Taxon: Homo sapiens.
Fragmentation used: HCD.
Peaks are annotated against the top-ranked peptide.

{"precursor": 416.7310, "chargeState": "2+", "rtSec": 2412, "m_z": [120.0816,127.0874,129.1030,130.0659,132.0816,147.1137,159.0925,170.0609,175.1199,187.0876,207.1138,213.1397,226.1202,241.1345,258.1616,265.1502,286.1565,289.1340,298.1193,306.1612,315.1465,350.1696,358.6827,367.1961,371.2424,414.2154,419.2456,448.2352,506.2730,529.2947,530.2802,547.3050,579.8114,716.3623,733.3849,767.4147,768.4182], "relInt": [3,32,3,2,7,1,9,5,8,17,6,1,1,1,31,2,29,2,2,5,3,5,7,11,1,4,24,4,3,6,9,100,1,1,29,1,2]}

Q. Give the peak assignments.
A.
m/z 175.1199: y1 +R
m/z 306.1612: y2 +M
m/z 419.2456: y3 +L
m/z 547.3050: y4 +Q
m/z 733.3849: y5 +W
m/z 367.1961: y5²⁺
m/z 286.1565: b2 +VW
m/z 414.2154: b3 +Q
m/z 289.1340: y2-NH3
m/z 529.2947: y4-H2O
m/z 530.2802: y4-NH3
m/z 716.3623: y5-NH3
m/z 358.6827: y5-NH3²⁺
m/z 258.1616: a2
m/z 315.1465: internal-WQ
m/z 159.0925: Imm-W

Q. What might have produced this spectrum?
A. VWQLMR
Assignment confidence: high
Competing matches: nothing close

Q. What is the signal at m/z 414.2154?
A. The peak at m/z 414.2154 is assigned to b3, which represents the first 3 residues (VWQ), charge 1+.